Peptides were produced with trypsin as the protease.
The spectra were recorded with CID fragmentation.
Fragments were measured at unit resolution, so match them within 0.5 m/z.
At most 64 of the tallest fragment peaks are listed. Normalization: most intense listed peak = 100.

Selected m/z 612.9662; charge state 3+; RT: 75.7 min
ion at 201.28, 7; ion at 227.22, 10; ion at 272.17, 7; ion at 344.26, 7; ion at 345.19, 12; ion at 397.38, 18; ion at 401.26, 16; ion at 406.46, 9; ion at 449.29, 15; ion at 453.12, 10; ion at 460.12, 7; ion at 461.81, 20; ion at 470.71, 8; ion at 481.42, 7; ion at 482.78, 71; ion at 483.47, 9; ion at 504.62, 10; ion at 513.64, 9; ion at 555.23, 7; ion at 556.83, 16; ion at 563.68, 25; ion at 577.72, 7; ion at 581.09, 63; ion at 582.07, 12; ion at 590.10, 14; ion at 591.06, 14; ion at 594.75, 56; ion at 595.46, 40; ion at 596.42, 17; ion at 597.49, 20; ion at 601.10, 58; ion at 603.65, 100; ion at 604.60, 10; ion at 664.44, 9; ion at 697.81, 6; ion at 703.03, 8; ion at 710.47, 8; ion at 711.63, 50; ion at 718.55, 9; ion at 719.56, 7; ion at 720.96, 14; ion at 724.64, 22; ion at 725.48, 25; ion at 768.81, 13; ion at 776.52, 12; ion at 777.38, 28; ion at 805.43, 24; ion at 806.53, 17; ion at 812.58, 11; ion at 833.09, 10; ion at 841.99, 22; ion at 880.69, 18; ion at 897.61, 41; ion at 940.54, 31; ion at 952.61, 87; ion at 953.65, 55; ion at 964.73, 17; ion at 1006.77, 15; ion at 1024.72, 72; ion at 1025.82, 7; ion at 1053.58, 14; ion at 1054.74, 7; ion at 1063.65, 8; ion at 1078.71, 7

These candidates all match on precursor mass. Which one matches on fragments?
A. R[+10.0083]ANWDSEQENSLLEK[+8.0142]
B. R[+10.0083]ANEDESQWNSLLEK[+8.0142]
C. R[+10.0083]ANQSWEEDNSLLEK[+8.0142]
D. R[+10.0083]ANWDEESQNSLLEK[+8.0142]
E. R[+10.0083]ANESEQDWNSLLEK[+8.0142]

Candidate B.

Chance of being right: 99%
Peaks accounted for: 397.38 [y3] | 449.29 [y7++] | 461.81 [b8-H2O++] | 470.71 [b8++] | 481.42 [b4] | 513.64 [y8++] | 556.83 [y9++] | 597.49 [y5] | 664.44 [b11++] | 711.63 [y6] | 720.96 [b12++] | 725.48 [b6] | 777.38 [b13++] | 812.58 [b7] | 833.09 [b14-H2O++] | 841.99 [b14++] | 897.61 [y7] | 940.54 [b8]